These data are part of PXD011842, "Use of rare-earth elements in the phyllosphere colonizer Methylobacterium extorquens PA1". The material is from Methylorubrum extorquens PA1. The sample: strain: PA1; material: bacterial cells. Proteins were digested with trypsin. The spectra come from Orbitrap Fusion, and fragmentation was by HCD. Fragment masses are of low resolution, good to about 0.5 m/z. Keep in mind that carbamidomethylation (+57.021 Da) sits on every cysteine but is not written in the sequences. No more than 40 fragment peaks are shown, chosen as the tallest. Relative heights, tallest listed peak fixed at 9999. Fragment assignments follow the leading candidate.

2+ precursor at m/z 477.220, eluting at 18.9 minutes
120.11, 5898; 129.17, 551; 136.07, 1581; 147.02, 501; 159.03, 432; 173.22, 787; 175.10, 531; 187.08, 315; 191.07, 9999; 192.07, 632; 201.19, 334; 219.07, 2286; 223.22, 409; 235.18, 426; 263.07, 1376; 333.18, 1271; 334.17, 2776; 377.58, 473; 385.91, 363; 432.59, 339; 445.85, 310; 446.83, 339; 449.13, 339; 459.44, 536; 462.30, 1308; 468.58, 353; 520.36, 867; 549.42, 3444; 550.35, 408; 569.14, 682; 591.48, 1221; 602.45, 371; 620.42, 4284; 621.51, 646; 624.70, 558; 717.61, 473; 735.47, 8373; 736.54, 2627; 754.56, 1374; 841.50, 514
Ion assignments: y1 at 175.10, y3 at 333.18, y4 at 462.30, y5 at 549.42, y6 at 620.42, y7 at 735.47, b2 at 219.07, b3 at 334.17, y6-H2O at 602.45, b2-H2O at 201.19, a2 at 191.07, imm. F at 120.11, y5 M+1 at 550.35, y7 M+1 at 736.54
Matches:
  AFDASEGTR, firm, 99%
Modified residues: none | Explained intensity: 73% | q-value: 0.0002 | Order not fixed by the main ion series: A1-F2, G7-T8